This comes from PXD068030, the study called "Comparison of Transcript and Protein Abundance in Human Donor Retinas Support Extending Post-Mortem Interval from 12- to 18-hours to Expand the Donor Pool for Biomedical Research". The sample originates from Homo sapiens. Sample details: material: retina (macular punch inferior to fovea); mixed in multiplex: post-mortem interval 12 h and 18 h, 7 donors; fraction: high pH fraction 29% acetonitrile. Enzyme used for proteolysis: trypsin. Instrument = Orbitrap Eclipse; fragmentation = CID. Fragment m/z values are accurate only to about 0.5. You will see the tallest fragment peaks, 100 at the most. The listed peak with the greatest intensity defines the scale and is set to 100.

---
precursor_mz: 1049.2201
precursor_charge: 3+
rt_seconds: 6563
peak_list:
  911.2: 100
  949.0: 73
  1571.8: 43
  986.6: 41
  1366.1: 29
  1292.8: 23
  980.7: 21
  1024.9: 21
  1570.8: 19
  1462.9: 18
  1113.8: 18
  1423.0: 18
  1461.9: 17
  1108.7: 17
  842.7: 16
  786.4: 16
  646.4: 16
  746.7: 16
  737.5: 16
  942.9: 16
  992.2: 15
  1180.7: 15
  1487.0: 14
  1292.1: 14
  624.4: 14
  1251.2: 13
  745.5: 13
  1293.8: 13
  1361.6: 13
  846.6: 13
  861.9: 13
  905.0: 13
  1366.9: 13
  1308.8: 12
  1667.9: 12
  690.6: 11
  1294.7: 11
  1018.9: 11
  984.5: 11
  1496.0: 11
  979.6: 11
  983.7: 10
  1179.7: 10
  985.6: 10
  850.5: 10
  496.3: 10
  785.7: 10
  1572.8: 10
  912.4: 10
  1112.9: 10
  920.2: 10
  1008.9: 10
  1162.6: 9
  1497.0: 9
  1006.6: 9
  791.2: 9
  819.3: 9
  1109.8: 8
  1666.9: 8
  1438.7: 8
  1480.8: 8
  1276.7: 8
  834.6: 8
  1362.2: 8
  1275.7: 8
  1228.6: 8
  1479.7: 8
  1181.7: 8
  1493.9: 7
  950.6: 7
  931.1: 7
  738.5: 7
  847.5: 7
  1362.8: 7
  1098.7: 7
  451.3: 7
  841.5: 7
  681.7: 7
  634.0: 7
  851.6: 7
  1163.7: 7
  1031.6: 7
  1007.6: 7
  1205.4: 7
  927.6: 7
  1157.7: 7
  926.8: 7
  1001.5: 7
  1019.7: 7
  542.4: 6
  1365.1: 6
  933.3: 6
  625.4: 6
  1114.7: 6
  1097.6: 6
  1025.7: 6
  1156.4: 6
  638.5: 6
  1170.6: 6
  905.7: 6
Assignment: [+304.2071]-LLDVTC[+57.0215]SSLSVTQEEAEELLQALHR (99%)
Formula: C128[13C]7H226N34[15N]2O47S
Calculated monoisotopic mass: 3144.6297 Da
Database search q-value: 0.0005
Protein: COMM domain-containing protein 9 (COMMD9, Q9P000)
Species: Homo sapiens
Observed mass: 3144.638 Da
Order not shown by the fragments: L1-D3, L9-V11, Q13-E14, A22-R25
Fragment matches: 496.3 (y4) | 624.4 (y5) | 625.4 (y5 isotope) | 646.4 (b3) | 737.5 (y6) | 738.5 (y6 isotope) | 745.5 (b4) | 791.2 (b12^2+) | 846.6 (b5) | 847.5 (b5 isotope) | 850.5 (y7) | 851.6 (y7 isotope) | 979.6 (y8) | 983.7 (y17^2+) | 1006.6 (b6) | 1007.6 (b6 isotope) | 1108.7 (y9) | 1109.8 (y9 isotope) | 1162.6 (b8-18 or y10-17) | 1179.7 (y10) | 1180.7 (b8) | 1181.7 (b8 isotope) | 1275.7 (b9-18) | 1308.8 (y11) | 1461.9 (b11-18) | 1479.7 (b11) | 1480.8 (b11 isotope) | 1666.9 (y14)